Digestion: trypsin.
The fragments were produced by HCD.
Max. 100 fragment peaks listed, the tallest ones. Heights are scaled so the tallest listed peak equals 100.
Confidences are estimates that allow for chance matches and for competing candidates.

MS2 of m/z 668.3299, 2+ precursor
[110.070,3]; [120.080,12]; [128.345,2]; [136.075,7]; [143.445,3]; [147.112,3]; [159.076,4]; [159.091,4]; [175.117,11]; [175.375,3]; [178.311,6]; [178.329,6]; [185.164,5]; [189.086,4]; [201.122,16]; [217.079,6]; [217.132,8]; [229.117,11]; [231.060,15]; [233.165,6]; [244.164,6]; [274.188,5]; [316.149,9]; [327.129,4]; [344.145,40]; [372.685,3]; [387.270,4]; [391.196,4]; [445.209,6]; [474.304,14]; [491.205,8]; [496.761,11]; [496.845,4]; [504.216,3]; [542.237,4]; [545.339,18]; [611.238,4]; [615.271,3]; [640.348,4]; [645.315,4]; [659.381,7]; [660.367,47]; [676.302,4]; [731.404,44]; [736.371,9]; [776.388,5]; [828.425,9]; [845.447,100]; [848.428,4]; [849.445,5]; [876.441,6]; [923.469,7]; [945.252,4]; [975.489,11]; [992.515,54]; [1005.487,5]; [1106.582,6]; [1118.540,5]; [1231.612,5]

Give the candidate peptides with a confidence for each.
  DDLFNAN(deam)ASIVR, 0.99

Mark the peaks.
120.080 F immonium; 159.076 int(AS); 175.117 y_1; 201.122 int(SI); 229.117 int(DL); 231.060 b_2; 274.188 y_2; 316.149 a_3; 344.145 b_3; 387.270 y_3; 474.304 y_4; 496.761 y_9++; 545.339 y_5; 660.367 y_6; 731.404 y_7; 828.425 y_8-NH3; 845.447 y_8; 975.489 y_9-NH3; 992.515 y_9

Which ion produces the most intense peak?
The identity of the m/z 845.447 peak is y_8: the last 8 residues (NANASIVR), charge 1+.

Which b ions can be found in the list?
b2 and b3.